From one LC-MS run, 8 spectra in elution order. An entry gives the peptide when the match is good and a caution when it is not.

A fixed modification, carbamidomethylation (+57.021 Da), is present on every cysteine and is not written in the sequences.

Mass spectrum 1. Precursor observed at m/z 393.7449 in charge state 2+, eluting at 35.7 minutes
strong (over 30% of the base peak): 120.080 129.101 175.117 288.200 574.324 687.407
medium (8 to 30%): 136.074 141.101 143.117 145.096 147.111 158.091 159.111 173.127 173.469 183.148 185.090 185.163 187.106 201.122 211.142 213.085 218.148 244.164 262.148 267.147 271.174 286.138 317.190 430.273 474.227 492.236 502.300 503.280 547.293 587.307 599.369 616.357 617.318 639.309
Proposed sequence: VGTQLIR
Probability: 0.55
Peaks accounted for:
y2+ 288.200
y1+ 175.117
a2+ 129.101
y6+ 687.407
y1-NH3+ 158.091
y2-NH3+ 271.174

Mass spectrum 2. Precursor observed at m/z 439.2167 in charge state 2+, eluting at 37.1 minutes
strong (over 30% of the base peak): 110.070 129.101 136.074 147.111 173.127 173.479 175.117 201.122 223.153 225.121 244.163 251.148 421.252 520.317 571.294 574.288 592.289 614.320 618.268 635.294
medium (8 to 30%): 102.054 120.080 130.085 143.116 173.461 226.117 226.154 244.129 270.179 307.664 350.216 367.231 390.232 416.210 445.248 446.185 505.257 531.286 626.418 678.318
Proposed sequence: none found

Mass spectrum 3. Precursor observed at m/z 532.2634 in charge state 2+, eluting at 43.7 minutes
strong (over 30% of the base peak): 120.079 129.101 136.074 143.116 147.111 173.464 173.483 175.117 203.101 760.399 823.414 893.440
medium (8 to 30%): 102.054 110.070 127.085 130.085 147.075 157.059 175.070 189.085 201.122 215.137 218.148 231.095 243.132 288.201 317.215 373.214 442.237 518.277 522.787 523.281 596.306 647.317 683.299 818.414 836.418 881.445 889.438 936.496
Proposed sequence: no confident match

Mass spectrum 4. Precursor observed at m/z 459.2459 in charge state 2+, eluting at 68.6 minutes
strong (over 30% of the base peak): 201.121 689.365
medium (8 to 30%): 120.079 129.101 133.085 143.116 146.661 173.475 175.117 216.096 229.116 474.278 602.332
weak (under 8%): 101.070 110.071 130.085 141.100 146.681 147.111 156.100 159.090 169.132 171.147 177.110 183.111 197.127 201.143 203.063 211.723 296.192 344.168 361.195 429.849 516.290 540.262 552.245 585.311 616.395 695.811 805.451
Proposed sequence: DISQIWR
Probability: 0.85
Formula: C41H64N12O12
Mass error: +0.6 ppm
Peaks accounted for:
a2+ 201.121
y5+ 689.365
y3+ 474.278
y1+ 175.117
b2+ 229.116
int. SQ 216.096
y4+ 602.332
y2+ 361.195
y2-NH3+ 344.168
b5-NH3+ 540.262
imm(Q) 101.070
y4-NH3+ 585.311
imm(W) 159.090

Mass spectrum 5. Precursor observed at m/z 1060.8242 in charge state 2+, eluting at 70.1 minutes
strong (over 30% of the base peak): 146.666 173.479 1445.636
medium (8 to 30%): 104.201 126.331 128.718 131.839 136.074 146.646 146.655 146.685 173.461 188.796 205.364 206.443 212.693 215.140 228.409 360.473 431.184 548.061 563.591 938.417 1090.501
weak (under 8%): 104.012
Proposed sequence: unassigned

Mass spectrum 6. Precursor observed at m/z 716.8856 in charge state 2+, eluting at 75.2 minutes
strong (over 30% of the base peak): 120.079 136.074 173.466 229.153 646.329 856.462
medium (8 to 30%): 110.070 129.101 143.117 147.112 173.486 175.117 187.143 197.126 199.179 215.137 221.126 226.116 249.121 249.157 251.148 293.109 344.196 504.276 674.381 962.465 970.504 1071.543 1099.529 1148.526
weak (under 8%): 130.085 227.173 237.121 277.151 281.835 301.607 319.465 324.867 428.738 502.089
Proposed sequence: ITFTNPLPCTLR
Probability: 0.95
Formula: C64H105N17O18S
Mass error: +1.6 ppm
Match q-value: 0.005
Peaks accounted for:
y7+ 856.462
y5+ 646.329
imm(F) 120.079
y9+ 1071.543
y8+ 970.504
b2+ 215.137
b3-H2O+ 344.196
b2-H2O+ 197.126
a2+ 187.143
y1+ 175.117
y7++ 428.738

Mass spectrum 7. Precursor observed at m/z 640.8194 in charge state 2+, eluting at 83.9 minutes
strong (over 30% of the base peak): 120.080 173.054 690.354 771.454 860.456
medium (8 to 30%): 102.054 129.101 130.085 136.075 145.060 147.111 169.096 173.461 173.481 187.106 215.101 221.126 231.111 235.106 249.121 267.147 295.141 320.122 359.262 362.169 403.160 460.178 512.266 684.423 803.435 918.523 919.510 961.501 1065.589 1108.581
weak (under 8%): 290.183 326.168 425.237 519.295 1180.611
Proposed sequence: not identified

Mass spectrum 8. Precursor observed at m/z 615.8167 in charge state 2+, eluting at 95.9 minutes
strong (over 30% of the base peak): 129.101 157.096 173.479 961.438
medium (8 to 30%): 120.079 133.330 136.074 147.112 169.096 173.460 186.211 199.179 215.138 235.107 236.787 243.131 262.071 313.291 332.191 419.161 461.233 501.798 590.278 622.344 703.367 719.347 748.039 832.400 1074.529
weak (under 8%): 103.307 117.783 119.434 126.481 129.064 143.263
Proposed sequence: no peptide assigned

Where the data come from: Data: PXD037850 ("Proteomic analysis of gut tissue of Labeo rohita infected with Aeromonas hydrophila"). The specimen is from Labeo rohita. Recorded for this sample: material: intestine tissue; treatment: vehicle (PBS injection); time: 48 hours post infection. Protein cleavage by trypsin. Instrument: Orbitrap Fusion, HCD.